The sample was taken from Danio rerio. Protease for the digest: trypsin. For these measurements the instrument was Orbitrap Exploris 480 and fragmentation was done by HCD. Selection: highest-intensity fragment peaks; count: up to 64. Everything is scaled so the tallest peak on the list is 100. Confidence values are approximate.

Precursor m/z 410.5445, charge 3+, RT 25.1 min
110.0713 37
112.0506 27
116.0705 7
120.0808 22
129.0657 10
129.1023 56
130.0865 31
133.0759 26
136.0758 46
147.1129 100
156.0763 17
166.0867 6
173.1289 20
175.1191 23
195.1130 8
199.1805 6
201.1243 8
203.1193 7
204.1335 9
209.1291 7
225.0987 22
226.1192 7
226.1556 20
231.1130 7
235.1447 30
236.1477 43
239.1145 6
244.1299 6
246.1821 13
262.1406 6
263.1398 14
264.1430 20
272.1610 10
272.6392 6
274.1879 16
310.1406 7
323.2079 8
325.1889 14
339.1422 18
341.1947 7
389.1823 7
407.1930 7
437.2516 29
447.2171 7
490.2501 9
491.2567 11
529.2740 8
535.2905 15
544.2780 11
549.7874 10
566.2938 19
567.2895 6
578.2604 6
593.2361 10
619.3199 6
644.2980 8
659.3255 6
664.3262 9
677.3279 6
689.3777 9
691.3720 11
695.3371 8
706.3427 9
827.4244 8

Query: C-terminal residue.
The residue is arginine (R).

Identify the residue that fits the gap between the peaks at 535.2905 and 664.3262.
The match is glutamate (E): gap 129.0357, residue mass 129.0426.

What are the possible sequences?
KPPPDEEYVR (high)

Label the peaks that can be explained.
  136.08 Y immonium
  175.12 y(1)
  209.13 b(2)-NH3
  226.16 b(2)
  274.19 y(2)
  310.14 int. PPD
  323.21 b(3)
  407.19 int. PPPD
  437.25 y(3)
  535.29 b(5)
  566.29 y(4)
  664.33 b(6)
  677.33 y(5)-H2O
  695.34 y(5)

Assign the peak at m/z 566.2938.
The peak at m/z 566.2938 belongs to y(4), i.e. the last 4 residues (EYVR), charge 1+.

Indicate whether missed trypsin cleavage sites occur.
Missed cleavages: none.